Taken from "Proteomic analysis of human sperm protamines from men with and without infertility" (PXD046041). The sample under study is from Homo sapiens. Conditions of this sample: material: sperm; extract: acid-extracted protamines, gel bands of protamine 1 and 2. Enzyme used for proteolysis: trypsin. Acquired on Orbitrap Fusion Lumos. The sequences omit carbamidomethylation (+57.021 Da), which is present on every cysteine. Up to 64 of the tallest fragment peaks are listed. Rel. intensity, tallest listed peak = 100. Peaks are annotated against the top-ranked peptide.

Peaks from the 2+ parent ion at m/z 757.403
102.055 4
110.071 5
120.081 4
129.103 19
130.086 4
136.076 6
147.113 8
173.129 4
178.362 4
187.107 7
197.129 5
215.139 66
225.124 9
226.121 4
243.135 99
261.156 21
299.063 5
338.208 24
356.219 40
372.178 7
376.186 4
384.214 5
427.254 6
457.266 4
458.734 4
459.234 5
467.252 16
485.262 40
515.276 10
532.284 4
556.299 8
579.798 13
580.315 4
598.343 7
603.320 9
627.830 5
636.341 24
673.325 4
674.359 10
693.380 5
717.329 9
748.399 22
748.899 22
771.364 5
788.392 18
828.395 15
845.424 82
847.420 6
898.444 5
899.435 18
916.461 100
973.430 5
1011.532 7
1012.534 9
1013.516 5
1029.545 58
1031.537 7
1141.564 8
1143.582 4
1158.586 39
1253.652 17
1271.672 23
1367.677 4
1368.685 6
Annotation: 102.055 a1, 129.103 y1-18, 130.086 y1-17, 147.113 y1, 215.139 a2, 225.124 b2-18, 243.135 b2, 261.156 y2, 338.208 b3-18, 356.219 b3, 376.186 y3, 427.254 internal-LELA, 457.266 a4, 458.734 y9^2+, 459.234 y9^2+ M+1, 467.252 b4-18, 485.262 b4, 515.276 y10^2+, 532.284 y4, 579.798 y11^2+, 598.343 b5, 603.320 y5, 627.830 y12-17^2+, 636.341 y12^2+, 674.359 y6, 748.399 p-18^2+, 748.899 p-18^2+ M+1, 828.395 y8-17, 845.424 y8, 898.444 y9-18, 899.435 y9-17, 916.461 y9, 1011.532 y10-18, 1029.545 y10, 1141.564 y11-17, 1158.586 y11, 1253.652 b12, 1271.672 y12
Best hit: EILELAGNAARDNK
Assignment confidence: firm
Formula: C63H108N20O23; Bonds covered: 11 of 13; Precursor neutral mass: 1512.791 Da; Specificity: one end was not made by the enzyme; Order not fixed by the main ion series: E1-I2, G7-N8